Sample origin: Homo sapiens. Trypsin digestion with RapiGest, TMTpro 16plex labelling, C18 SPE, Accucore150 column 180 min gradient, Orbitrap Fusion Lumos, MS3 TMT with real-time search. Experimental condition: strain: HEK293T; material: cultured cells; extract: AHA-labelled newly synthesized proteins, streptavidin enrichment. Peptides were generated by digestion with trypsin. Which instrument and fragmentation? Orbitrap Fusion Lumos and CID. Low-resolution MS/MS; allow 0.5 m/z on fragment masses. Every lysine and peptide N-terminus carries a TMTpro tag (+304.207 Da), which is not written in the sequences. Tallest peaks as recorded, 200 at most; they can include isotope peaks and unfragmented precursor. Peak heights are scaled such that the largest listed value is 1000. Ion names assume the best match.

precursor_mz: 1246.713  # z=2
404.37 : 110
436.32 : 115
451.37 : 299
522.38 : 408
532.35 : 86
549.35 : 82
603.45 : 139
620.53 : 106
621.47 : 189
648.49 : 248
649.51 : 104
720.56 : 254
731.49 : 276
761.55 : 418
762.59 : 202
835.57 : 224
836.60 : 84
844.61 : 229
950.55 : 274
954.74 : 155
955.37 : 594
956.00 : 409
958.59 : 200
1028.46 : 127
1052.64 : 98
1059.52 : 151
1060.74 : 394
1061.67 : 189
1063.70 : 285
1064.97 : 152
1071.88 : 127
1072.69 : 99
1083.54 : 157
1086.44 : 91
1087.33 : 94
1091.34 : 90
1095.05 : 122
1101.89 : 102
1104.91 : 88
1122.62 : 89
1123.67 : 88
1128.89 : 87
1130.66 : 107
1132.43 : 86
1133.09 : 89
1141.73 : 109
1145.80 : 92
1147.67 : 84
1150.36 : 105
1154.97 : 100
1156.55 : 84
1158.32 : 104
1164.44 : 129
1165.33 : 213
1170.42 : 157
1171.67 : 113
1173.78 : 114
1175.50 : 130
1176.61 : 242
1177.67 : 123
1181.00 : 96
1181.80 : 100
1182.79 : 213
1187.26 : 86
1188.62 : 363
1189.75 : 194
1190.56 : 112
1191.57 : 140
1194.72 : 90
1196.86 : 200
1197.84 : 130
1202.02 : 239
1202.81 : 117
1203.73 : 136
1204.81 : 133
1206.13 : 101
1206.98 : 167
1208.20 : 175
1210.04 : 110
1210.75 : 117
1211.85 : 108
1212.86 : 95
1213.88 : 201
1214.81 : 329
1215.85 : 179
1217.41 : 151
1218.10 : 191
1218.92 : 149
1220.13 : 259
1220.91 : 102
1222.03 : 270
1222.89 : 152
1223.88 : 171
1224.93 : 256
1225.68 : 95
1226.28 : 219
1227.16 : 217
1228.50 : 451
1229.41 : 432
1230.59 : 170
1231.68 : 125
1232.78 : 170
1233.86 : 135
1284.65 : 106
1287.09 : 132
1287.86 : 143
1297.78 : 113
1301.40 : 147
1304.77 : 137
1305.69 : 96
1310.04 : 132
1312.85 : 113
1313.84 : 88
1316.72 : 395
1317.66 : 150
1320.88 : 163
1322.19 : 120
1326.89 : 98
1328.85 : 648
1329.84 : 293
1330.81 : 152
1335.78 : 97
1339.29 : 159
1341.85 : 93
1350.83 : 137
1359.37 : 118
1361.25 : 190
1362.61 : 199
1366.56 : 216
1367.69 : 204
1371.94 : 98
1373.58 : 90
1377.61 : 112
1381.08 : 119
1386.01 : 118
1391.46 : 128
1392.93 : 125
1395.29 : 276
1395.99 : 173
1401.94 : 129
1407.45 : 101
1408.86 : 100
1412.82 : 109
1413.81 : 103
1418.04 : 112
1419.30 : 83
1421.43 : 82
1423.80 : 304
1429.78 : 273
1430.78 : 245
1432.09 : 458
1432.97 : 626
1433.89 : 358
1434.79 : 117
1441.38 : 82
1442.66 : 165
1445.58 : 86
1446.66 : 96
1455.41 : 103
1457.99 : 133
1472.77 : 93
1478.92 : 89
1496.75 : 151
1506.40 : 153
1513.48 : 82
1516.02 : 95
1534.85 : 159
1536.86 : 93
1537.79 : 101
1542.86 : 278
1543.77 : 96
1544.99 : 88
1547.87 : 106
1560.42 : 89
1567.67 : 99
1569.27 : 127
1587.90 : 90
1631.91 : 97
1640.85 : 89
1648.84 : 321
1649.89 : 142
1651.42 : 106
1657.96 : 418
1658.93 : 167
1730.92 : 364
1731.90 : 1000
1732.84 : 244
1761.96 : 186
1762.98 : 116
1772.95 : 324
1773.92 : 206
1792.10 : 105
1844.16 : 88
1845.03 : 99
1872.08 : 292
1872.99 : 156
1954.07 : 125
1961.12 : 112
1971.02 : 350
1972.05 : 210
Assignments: 451.37 (y1), 522.38 (y2), 621.47 (y3), 720.56 (y4), 835.57 (y5), 950.55 (y6), 1063.70 (y7), 1304.77 (y9), 1534.85 (y11), 1648.84 (y12), 1761.96 (y13), 1961.12 (y15), 404.37 (b1), 532.35 (b2), 731.49 (b4), 844.61 (b5), 958.59 (b6), 1188.62 (b8), 1316.72 (b9), 1429.78 (b10), 1542.86 (b11), 1657.96 (b12), 1772.95 (b13), 1971.02 (b15), 1631.91 (y12-NH3), 1412.82 (b10-NH3), 1954.07 (b15-NH3), 603.45 (b3 or y3-H2O), 1872.08 (b14 or y14-H2O), 836.60 (y5 M+1), 1189.75 (b8 M+1), 1305.69 (y9 M+1), 1317.66 (b9 M+1), 1413.81 (b10-NH3 M+1), 1430.78 (b10 M+1), 1543.77 (b11 M+1), 1649.89 (y12 M+1), 1658.93 (b12 M+1), 1762.98 (y13 M+1), 1773.92 (b13 M+1), 1972.05 (b15 M+1)
Best hit: VQAQLNTEQLLDDVVAK (0.99)
PTMs: only the fixed ones
Intensity explained: 25%
Cleavages seen: 14 of 16
Protein match: UAP56-interacting factor (FYTTD1, Q96QD9)
Location: 199-215
Observed mass: 2491.411 Da
Order taken from the database: A3-Q4, T7-E8